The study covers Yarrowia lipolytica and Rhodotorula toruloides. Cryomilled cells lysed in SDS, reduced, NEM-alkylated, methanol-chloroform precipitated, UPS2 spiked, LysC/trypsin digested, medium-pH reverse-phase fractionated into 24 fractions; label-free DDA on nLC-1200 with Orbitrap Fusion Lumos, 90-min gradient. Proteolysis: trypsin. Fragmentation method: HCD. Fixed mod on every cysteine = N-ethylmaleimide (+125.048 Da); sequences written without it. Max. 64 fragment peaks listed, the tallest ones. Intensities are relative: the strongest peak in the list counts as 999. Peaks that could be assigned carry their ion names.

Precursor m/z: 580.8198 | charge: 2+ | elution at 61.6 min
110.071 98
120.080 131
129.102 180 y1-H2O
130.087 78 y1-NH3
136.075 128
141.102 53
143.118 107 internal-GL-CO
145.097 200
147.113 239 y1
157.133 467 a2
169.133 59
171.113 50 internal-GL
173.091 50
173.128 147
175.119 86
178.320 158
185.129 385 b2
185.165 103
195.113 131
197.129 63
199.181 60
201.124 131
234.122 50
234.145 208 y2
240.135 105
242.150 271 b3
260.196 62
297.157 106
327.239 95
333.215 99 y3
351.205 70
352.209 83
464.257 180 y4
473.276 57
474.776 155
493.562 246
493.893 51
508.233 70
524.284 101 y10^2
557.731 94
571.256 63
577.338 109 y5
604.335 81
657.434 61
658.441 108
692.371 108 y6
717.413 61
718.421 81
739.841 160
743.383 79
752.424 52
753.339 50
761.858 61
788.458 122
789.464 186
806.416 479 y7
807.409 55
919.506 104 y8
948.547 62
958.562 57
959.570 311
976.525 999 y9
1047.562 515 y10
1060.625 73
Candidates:
- IAGLNDIMVSK: 99%
Modifications: none
Elemental formula: C50H89N13O16S
Precursor error: -1.8 ppm
Backbone bonds with an ion: 10 of 10
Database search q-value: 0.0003